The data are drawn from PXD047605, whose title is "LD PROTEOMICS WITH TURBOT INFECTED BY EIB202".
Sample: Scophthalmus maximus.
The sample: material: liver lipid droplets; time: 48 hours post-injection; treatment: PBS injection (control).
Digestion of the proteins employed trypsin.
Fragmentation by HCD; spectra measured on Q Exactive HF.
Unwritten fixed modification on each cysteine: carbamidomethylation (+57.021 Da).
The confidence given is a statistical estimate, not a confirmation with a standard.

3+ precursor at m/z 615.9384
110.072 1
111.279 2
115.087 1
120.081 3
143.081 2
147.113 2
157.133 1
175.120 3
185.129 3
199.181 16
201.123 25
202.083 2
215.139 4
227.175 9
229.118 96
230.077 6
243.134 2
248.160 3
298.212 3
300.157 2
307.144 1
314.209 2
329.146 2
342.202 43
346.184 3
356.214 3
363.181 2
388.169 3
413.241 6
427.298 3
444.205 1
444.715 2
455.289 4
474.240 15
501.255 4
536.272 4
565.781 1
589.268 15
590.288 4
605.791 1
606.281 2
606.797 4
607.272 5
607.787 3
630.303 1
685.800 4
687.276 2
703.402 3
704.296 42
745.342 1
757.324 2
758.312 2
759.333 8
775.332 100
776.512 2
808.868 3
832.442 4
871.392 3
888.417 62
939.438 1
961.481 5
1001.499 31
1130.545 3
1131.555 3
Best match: NDVFCLQSHDSVHCK, 90%
Calculated monoisotopic mass: 1844.7934 Da
Precursor error: -0.0 ppm
Intensity explained: 6%
Cleavages seen: 9 of 14
Measured neutral mass: 1844.793 Da
Stretches of unproven order: N1-D2, L6-H9, S11-V12
Peak annotations: y12 2+ 759.333 | b2 230.077 | y11 2+ 685.800 | immonium F 120.081 | y13 2+ 808.868 | b3 329.146 | y1 147.113 | a2 202.083 | y5 630.303 | y3 444.205 | y2 307.144 | y10 2+ 605.791 | immonium H 110.072 | y6 745.342